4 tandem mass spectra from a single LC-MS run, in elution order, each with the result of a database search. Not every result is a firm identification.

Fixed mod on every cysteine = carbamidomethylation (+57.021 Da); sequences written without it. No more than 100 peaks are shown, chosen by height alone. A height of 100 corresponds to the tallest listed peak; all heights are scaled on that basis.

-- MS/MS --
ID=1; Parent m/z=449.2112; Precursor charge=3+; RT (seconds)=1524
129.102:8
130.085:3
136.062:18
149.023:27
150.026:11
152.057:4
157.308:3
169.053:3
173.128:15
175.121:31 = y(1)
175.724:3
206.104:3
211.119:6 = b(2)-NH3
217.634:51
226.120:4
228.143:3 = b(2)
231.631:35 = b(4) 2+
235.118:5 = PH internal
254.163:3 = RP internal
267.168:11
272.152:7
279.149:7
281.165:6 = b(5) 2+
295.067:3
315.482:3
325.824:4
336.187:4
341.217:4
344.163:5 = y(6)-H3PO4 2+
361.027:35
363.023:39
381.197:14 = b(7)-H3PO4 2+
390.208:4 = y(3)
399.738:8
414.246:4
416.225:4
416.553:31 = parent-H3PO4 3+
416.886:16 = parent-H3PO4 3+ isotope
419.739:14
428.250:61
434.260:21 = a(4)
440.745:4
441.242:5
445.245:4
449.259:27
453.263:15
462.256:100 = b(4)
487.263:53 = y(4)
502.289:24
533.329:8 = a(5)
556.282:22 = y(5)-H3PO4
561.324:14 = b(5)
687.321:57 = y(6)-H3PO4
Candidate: ARPHVMS(+79.97)PTNR, probability 99%
Theoretical neutral mass: 1344.6122 Da | Matched intensity: 50% | Protein: Arginine-glutamic acid dipeptide repeats protein (RERE, Q9P2R6) | Position in protein: 1260-1270 | Protein's organism: Homo sapiens | Peptide ends: one end was not made by the enzyme | Stretches of unproven order: A1-R2, P3-H4, M6-S7, T9-N10

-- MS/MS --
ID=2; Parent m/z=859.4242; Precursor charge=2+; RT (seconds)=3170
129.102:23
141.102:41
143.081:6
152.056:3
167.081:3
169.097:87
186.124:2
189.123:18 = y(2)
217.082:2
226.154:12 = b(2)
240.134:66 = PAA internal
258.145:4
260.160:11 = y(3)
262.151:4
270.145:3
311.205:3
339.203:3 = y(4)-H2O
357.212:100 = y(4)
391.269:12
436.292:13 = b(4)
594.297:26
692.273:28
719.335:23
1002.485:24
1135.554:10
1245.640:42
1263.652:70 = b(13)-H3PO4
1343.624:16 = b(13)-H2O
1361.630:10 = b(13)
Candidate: KPPLPSSASES(+79.97)SLPAAV, probability 20%; KPPLPSSAS(+79.97)ESSLPAAV, probability 20%; KPPLPSS(+79.97)ASESSLPAAV, probability 20%; KPPLPS(+79.97)SASESSLPAAV, probability 20%
Protein: PML-RARA-regulated adapter molecule 1 (PRAM1, Q96QH2) | Position in protein: 381-397 | Protein's organism: Homo sapiens

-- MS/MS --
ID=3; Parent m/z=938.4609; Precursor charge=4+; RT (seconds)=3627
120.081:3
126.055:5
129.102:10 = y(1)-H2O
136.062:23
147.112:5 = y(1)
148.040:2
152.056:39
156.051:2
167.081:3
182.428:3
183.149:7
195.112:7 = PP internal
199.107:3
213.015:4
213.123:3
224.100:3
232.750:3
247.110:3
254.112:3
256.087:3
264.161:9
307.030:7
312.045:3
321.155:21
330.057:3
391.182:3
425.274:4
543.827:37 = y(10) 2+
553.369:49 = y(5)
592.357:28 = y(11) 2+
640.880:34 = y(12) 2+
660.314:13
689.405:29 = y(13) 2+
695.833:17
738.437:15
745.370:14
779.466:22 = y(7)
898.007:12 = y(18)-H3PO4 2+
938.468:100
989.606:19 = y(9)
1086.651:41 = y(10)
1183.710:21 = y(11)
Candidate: KPSKYPLCSADAAVSTT(+79.97)PPGS(+79.97)PPPPPPLPEPPVLK picked at isotope +1, probability 30%; KPSKYPLCSADAAVS(+79.97)TTPPGS(+79.97)PPPPPPLPEPPVLK picked at isotope +1, probability 15%; KPSKY(+79.97)PLCSADAAVSTTPPGS(+79.97)PPPPPPLPEPPVLK picked at isotope +1, probability 10%; KPSKYPLCS(+79.97)ADAAVSTTPPGS(+79.97)PPPPPPLPEPPVLK picked at isotope +1, probability 10%

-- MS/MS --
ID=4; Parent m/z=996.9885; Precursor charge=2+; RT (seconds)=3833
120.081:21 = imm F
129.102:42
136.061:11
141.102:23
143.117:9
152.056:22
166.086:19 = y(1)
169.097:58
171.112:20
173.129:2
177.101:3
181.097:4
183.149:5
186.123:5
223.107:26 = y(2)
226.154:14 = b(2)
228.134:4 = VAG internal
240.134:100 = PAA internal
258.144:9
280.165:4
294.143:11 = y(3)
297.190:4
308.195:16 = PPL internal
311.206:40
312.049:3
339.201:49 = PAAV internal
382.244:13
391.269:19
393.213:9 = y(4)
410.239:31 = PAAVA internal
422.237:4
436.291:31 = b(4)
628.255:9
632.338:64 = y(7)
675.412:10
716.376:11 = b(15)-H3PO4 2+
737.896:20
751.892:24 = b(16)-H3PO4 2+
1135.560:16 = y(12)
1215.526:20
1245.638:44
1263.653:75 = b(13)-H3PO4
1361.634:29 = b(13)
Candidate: KPPLPS(+79.97)SASESSLPAAVAGF, probability 25%; KPPLPSSASES(+79.97)SLPAAVAGF, probability 20%; KPPLPSS(+79.97)ASESSLPAAVAGF, probability 20%; KPPLPSSAS(+79.97)ESSLPAAVAGF, probability 15%

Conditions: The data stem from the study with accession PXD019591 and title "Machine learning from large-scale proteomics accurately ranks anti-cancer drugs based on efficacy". The origin of the sample is Homo sapiens. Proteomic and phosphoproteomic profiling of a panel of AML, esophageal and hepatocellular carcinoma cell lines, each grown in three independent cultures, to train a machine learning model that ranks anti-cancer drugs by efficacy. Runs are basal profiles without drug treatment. Recorded for this sample: material: cancer cell line. Enzyme: trypsin. The instrument was Q Exactive Plus.